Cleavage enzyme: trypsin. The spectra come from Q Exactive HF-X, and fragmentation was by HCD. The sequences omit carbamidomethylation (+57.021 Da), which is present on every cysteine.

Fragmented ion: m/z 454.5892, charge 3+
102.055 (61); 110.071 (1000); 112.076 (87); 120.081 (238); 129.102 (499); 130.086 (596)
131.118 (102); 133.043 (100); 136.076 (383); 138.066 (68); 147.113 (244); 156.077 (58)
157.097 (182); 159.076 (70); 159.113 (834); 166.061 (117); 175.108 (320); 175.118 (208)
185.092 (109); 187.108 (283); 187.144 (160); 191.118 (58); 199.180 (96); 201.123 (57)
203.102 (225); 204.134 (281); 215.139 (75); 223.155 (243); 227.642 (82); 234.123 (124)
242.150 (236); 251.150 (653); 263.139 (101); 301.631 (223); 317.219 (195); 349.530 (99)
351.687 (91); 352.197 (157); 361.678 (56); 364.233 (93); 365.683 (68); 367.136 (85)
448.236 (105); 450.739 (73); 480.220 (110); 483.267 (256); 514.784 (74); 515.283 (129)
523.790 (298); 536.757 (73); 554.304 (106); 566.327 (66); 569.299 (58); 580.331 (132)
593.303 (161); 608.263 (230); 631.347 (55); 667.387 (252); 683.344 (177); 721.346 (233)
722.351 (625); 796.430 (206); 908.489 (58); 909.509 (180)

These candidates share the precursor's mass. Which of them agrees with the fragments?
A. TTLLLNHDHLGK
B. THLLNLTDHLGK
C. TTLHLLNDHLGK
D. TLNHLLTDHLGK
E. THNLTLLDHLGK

Answer: C (TTLHLLNDHLGK). b and y ions matched to peaks: 10 for A, 8 for B, 14 for C, 8 for D and 7 for E.

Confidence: 99%
Peak identities: 110.071 imm(H), 129.102 y1-H2O, 130.086 y1-NH3, 147.113 y1, 159.113 y3++, 175.108 a2, 185.092 b2-H2O, 187.108 y2-NH3, 187.144 internal TL-CO, 203.102 b2, 204.134 y2, 215.139 internal TL, 223.155 internal LH-CO, 227.642 y4++, 251.150 internal LH, 317.219 y3, 349.530 y9+++, 352.197 internal TLH, 364.233 internal LHL, 367.136 internal NDH, 480.220 internal LNDH, 514.784 y9-H2O++, 523.790 y9++, 566.327 b5, 569.299 y5, 580.331 y10++, 683.344 y6, 796.430 y7, 908.489 b8, 909.509 y8